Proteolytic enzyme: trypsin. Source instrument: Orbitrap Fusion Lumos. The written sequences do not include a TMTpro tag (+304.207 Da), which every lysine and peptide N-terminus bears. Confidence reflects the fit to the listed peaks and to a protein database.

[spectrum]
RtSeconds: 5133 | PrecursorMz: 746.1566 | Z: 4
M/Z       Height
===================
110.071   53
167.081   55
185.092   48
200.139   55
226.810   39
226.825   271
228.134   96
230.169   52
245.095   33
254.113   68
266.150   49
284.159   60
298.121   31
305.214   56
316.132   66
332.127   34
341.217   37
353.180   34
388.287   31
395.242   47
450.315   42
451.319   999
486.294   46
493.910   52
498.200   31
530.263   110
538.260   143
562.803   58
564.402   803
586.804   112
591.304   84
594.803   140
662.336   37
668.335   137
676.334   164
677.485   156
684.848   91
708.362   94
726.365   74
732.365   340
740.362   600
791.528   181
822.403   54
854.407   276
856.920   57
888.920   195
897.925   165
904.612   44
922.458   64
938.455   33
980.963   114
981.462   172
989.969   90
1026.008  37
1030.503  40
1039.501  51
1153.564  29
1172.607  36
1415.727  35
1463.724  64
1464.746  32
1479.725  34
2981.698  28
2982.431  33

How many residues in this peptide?
21 residues long.

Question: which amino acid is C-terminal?
K = lysine.

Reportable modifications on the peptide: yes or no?
Yes, the peptide bears oxidation on M12.

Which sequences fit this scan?
GNDMISHLYQPM(+15.99)SPSVLNLIK
Estimated probability: 0.90
Other possibilities: GNDM(+15.99)ISHLYQPMSPSVLNLIK, 0.10
These differ only in where the modification sits.

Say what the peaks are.
110.071: imm(H); 167.081: SP-H2O internal; 185.092: SP internal; 200.139: LN-CO internal; 228.134: LN internal; 245.095: PM(+15.99) internal; 266.150: PSV-H2O internal; 284.159: PSV internal; 305.214: intact tag; 332.127: PM(+15.99)S internal; 341.217: LNL internal; 451.319: y1; 530.263: b7 2+; 564.402: y2; 586.804: b8 2+; 591.304: b3; 668.335: b9 2+; 677.485: y3; 732.365: b10 2+; 791.528: y4; 854.407: b12 2+; 888.920: b13-H2O 2+; 897.925: b13 2+; 904.612: y5; 922.458: b6; 980.963: b15-H2O 2+; 981.462: b15-NH3 2+; 989.969: b15 2+; 1030.503: b16-H2O 2+; 1039.501: b16 2+; 1172.607: b8; 1463.724: b10

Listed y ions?
y1, y2, y3, y4 and y5.

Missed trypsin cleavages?
Missed sites: 0.

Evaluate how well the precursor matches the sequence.
m/z (calc) = 746.1576; error = -1.3 ppm.